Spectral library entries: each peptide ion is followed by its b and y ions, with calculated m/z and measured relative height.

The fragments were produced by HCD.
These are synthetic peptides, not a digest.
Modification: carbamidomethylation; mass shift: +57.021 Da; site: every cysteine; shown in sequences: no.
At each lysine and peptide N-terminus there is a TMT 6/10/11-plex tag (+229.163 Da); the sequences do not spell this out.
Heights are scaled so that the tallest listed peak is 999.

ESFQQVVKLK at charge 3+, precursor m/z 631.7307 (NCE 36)
  359.213;539 [b1]
  376.276;799 [y1]
  423.812;320 [y3 2+]
  446.245;480 [b2]
  473.347;380 [y4 2+]
  489.360;869 [y2]
  522.881;350 [y5 2+]
  586.910;260 [y6 2+]
  593.313;509 [b3]
  650.939;310 [y7 2+]
  702.916;999 [b8 2+]
  721.372;549 [b4]
  724.474;370 [y8 2+]
  759.458;709 [b9 2+]
  767.990;869 [y9 2+]
  846.618;829 [y3]
  849.430;959 [b5]
  945.686;819 [y4]
  948.499;719 [b6]
  1044.755;240 [y5]
  1047.567;519 [b7]
  1172.813;150 [y6]

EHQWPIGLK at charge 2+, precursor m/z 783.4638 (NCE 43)
  359.213;969 [b1]
  376.276;849 [y1]
  489.360;190 [y2]
  496.272;889 [b2]
  546.381;719 [y3]
  624.330;999 [b3]
  659.465;230 [y4]
  756.518;949 [y5]
  810.410;230 [b4]
  942.597;200 [y6]
  1070.656;50 [y7]

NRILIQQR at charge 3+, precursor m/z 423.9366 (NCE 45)
  175.119;999 [y1]
  250.661;559 [b2 2+]
  303.178;130 [y2]
  307.203;160 [b3 2+]
  344.213;280 [b1]
  363.745;290 [b4 2+]
  420.287;60 [b5 2+]
  431.236;280 [y3]
  500.314;70 [b2]
  544.320;360 [y4]
  613.398;40 [b3]
  657.404;280 [y5]
  726.482;60 [b4]
  770.488;110 [y6]
  839.566;20 [b5]

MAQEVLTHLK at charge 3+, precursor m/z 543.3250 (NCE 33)
  313.713;619 [y3 2+]
  361.211;40 [b1]
  364.237;290 [y4 2+]
  376.276;779 [y1]
  420.779;60 [y5 2+]
  432.248;110 [b2]
  470.313;90 [y6 2+]
  489.360;999 [y2]
  560.306;190 [b3]
  570.308;150 [b8 2+]
  626.419;529 [y3]
  626.850;70 [b9 2+]
  634.382;40 [y9 2+]
  689.349;929 [b4]
  727.466;440 [y4]
  788.417;789 [b5]
  840.550;180 [y5]
  901.501;410 [b6]
  939.619;20 [y6]
  1002.549;320 [b7]

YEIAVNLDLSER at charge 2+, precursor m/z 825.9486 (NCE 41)
  175.119;480 [y1]
  304.162;50 [y2]
  391.194;80 [y3]
  393.234;260 [b1]
  504.278;999 [y4]
  522.276;819 [b2]
  619.305;80 [y5]
  635.360;509 [b3]
  706.397;819 [b4]
  732.389;90 [y6]
  805.466;350 [b5]
  846.432;90 [y7]
  919.509;290 [b6]
  945.500;110 [y8]
  1016.537;200 [y9]
  1032.593;30 [b7]
  1129.621;230 [y10]
  1147.620;220 [b8]
  1258.664;160 [y11]
  1347.736;10 [b10]
  1476.778;90 [b11]

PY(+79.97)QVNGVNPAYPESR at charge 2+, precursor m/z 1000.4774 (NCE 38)
  175.119;390 [y1]
  262.151;779 [y2]
  391.194;40 [y3]
  488.246;999 [y4]
  570.253;220 [b2]
  602.291;30 [y11 2+]
  651.310;280 [y5]
  698.311;480 [b3]
  722.347;50 [y6]
  797.380;320 [b4]
  819.400;709 [y7]
  911.423;230 [b5]
  933.442;300 [y8]
  968.444;250 [b6]
  1032.511;130 [y9]
  1067.512;250 [b7]
  1089.532;719 [y10]
  1181.555;370 [b8]
  1203.575;250 [y11]
  1302.644;140 [y12]
  1349.645;70 [b10]
  1430.702;60 [y13]
  1512.709;100 [b11]
  1673.732;40 [y14]
  1825.836;40 [b14]

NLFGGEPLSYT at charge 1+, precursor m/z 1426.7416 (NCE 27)
  344.213;50 [b1]
  457.297;100 [b2]
  580.298;80 [y5]
  604.366;220 [b3]
  661.387;90 [b4]
  718.409;80 [b5]
  847.451;999 [b6]
  944.504;50 [b7]
  970.452;30 [y9]
  1057.588;250 [b8]
  1083.536;20 [y10]
  1144.620;240 [b9]
  1307.683;270 [b10]

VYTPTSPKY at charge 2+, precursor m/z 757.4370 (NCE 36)
  329.239;799 [b1]
  461.266;20 [y6 2+]
  492.302;679 [b2]
  539.339;60 [y2]
  593.350;609 [b3]
  636.392;999 [y3]
  666.900;130 [b8 2+]
  723.424;350 [y4]
  791.450;120 [b5]
  824.472;90 [y5]
  878.482;180 [b6]
  921.524;799 [y6]
  1022.572;200 [y7]
  1185.635;230 [y8]

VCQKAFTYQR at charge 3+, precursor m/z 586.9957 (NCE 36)
  175.119;971 [y1]
  303.178;56 [y2]
  329.239;281 [b1]
  466.241;127 [y3]
  487.797;380 [b4 2+]
  489.269;98 [b2]
  523.315;520 [b5 2+]
  567.289;141 [y4]
  571.830;127 [y7 2+]
  596.849;563 [b6 2+]
  617.328;56 [b3]
  635.859;127 [y8 2+]
  647.373;999 [b7 2+]
  714.357;141 [y5]
  715.874;718 [y9 2+]
  728.905;366 [b8 2+]
  785.394;253 [y6]
  792.934;478 [b9 2+]
  1430.741;84 [y9]